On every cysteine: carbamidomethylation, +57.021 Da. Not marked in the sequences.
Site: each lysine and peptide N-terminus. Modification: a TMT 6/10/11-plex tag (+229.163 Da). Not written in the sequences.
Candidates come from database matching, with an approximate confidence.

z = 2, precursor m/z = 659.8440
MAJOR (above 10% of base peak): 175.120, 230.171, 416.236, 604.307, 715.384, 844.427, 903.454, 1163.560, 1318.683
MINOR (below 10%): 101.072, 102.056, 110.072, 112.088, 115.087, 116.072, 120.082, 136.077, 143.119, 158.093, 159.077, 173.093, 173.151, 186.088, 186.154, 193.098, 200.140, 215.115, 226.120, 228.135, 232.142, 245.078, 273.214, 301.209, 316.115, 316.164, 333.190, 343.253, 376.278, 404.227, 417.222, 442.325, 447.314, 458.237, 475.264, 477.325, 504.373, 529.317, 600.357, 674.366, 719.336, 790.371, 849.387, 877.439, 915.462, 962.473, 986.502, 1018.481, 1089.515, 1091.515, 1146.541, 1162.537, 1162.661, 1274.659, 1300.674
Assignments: {"175.12": "y1 +R", "232.14": "y2 +G", "333.19": "y3 +T", "404.23": "y4 +A", "475.26": "y5 +A", "604.31": "y6 +E", "719.34": "y7 +D", "790.37": "y8 +A", "903.45": "y9 +L", "1018.48": "y10 +D", "301.21": "b1 +A", "416.24": "b2 +D", "529.32": "b3 +L", "600.36": "b4 +A", "715.38": "b5 +D", "844.43": "b6 +E", "915.46": "b7 +A", "986.50": "b8 +A", "158.09": "y1-NH3", "215.12": "y2-NH3", "316.16": "y3-NH3", "458.24": "y5-NH3", "273.21": "a1", "1318.68": "precursor", "316.12": "int(ADE)", "102.06": "imm. E", "112.09": "imm. R-NH3", "230.17": "whole tag"}
Proposed peptides:
- ADLADEAATGR 0.99
PTMs: only the fixed ones
Calculated mass: 1317.6727 Da
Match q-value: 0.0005
Protein's organism: Cupriavidus necator
Precursor neutral mass: 1317.673 Da
Order taken from the database: none

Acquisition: Sample organism: Cupriavidus necator H16. Conditions of this sample: strain: H16; material: cells. enzyme=trypsin. The data come from Q Exactive. Multiply charged fragments may be listed at their singly charged m/z, since the data were charge-deconvoluted.